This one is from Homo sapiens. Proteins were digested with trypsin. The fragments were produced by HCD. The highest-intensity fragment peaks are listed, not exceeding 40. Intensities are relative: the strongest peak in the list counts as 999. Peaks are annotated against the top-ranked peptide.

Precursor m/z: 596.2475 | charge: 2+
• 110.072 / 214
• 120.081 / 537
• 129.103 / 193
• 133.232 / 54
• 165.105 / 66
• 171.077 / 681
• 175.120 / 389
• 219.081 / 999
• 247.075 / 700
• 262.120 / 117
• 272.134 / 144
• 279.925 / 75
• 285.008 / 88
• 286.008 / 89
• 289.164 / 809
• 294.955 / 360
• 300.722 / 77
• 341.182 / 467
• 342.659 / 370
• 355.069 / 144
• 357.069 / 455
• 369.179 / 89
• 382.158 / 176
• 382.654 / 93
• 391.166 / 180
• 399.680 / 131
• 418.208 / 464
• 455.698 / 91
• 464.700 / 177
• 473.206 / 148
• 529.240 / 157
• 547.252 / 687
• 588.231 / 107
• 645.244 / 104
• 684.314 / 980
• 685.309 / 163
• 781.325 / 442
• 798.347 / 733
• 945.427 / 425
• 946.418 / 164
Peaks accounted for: 175.12 is y1 +R, 289.16 is y2 +N, 418.21 is y3 +E, 547.25 is y4 +E, 684.31 is y5 +H, 342.66 is y5^2, 798.35 is y6 +N, 399.68 is y6^2, 945.43 is y7 +F, 473.21 is y7^2, 247.08 is b2 +DM, 645.24 is b5 +FNH, 272.13 is y2-NH3, 529.24 is y4-H2O, 781.33 is y6-NH3, 391.17 is y6-NH3^2, 464.70 is y7-NH3^2, 219.08 is a2, 262.12 is int. FN, 110.07 is imm. H, 120.08 is imm. F
ID: DMFNHEENR [almost certain]
Chemical formula: C48H70N16O18S
Matched intensity: 71%
Cleavages seen: 7 of 8
Protein match: Sprouty-related, EVH1 domain-containing protein 2 (SPRED2, Q7Z698)
Protein's organism: Homo sapiens
Measured neutral mass: 1190.480 Da
Order taken from the database: D1-M2